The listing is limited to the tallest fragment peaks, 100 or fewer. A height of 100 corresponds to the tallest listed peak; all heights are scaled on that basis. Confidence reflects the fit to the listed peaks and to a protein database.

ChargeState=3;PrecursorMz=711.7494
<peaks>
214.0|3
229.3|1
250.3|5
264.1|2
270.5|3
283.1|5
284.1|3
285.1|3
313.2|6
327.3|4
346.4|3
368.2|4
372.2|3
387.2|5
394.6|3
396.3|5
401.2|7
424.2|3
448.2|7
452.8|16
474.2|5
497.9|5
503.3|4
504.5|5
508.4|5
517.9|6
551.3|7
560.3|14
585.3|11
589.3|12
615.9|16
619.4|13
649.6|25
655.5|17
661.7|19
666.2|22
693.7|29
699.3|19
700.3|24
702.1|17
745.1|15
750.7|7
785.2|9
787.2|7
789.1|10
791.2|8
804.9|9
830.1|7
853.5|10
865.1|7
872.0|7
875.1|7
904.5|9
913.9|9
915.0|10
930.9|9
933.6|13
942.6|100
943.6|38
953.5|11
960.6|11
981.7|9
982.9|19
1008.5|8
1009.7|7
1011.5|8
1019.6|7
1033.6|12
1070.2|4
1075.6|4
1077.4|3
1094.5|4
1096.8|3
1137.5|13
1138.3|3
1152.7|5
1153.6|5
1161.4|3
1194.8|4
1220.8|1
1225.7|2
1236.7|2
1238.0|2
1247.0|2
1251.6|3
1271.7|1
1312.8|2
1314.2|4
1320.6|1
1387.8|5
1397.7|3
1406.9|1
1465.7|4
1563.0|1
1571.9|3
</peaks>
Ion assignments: 942.6 = y19++ | 666.2 = y13++ | 452.8 = y9++ | 745.1 = y15++ | 933.6 = y19-H2O++ | 619.4 = y6+ | 1033.6 = y10+ | 913.9 = y18++ | 904.5 = y9+ | 313.2 = y3+ | 1387.8 = y14+ | 387.2 = b4-NH3+ | 250.3 = b2+ | 424.2 = y8++ | 1571.9 = b16+
Call: LK[Label:13C(6)15N(2)]GPQITGPSLEGDLGLK[Label:13C(6)15N(2)]GTK[Label:13C(6)15N(2)]
Assignment confidence: 0.99
Other contenders: none close
Modified residues: a heavy SILAC label on K2, a heavy SILAC label on K18 and a heavy SILAC label on K21; Error: -0.2 ppm; Cleavages seen: 11 of 20; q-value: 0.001; Source protein: AHNAK nucleoprotein (Ahnak, E9Q616); Protein positions: 376-396; Organism: Mus musculus; Measured neutral mass: 2132.226 Da

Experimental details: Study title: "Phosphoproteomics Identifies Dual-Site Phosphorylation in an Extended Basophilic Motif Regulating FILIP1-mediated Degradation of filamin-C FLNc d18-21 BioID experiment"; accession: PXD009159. The sample was sourced from Mus musculus. Sample conditions: strain: C2; material: myotubes; treatment: electrical pulse stimulation 4 h; time: differentiation day 4; extract: streptavidin pull-down of biotinylated proteins; mixed conditions: BirA* control, BirA*-FLNc d18-21 with biotin, BirA*-FLNc d18-21 without biotin. Protease for the digest: trypsin. Instrument for these spectra: LTQ Orbitrap Elite. Fragment masses are of low resolution, good to about 0.5 m/z.